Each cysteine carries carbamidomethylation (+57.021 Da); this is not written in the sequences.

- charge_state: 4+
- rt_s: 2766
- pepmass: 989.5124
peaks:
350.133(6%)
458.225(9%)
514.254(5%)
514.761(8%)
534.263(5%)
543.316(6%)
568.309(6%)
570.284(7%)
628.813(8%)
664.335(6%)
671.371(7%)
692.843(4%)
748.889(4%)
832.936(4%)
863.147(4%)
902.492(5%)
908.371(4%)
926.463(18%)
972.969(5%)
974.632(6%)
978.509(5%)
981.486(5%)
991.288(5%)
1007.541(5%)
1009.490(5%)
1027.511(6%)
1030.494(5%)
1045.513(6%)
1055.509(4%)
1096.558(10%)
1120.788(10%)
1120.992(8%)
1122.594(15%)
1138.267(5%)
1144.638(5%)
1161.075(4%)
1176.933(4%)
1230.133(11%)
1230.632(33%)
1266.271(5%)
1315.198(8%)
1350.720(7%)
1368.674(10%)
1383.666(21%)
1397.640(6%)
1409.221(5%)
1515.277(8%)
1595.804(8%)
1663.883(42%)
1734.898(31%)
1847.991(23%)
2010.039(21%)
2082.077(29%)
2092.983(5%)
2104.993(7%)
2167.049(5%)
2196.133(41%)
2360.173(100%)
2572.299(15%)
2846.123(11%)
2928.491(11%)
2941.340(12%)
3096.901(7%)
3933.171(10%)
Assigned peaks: {"2360.173": "y21", "1663.883": "y15", "1734.898": "y16", "2082.077": "y19", "1847.991": "y17", "1383.666": "b15", "926.463": "b10", "2572.299": "y23", "1122.594": "b12-H2O", "2928.491": "y27", "1230.133": "y22++", "1096.558": "y10", "1595.804": "b17", "1315.198": "y24++", "1515.277": "y28++", "1350.720": "y25++", "570.284": "b6", "350.133": "YDA internal", "568.309": "PNN(deam)LK internal", "1027.511": "b11", "1009.490": "b11-H2O", "981.486": "y9-H2O"}
Assignment: AIAANEADAVTLDAGLVYDAYLAPNN(deam)LKPVVAEFYGSK (prob. 45%) / AIAANEADAVTLDAGLVYDAYLAPN(deam)NLKPVVAEFYGSK (prob. 40%)
The peaks do not settle the modification site.
Protein match: Serotransferrin (TF, P02787) | Taxon: Homo sapiens

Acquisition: Sample organism: Homo sapiens. The sample was digested using trypsin. The mass spectrometer was maXis.